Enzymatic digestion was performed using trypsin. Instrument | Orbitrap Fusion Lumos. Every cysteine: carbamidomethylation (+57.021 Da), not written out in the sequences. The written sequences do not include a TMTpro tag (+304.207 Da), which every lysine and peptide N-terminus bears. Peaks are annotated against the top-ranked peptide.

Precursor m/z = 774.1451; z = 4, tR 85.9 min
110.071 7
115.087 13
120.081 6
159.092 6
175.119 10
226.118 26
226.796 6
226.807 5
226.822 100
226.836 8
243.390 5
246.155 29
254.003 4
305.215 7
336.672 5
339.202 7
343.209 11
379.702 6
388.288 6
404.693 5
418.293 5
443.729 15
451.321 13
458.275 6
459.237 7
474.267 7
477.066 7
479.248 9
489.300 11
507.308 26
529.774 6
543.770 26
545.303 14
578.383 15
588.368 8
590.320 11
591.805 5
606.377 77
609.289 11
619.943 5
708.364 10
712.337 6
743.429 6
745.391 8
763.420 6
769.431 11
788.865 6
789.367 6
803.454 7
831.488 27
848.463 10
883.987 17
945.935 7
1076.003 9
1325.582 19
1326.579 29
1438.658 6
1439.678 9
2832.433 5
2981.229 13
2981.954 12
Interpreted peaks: 175.119: y1 +R | 246.155: y2 +A | 474.267: y4 +LD | 545.303: y5 +A | 708.364: y6 +Y | 1325.582: y12 | 1438.658: y13 +I | 507.308: b2 +TT | 606.377: b3 +V | 831.488: b5 +PQ | 489.300: b2-H2O | 588.368: b3-H2O | 578.383: a3 | 339.202: internal-PQI | 110.071: immonium H | 120.081: immonium F | 305.215: cleaved tag | 1326.579: y12 isotope
Candidates:
#1 TTVPQIFIDAQHIGGCDDLYALDAR (very likely)
PTMs: only the fixed ones
Elemental formula: C130[13C]7H214N34[15N]2O43S
Precursor mass error: -1.6 ppm
Cleavages seen: 10 of 24
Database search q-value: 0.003
Stretches of unproven order: T1-T2, P4-Q5, I6-H12, G14-L19, L22-D23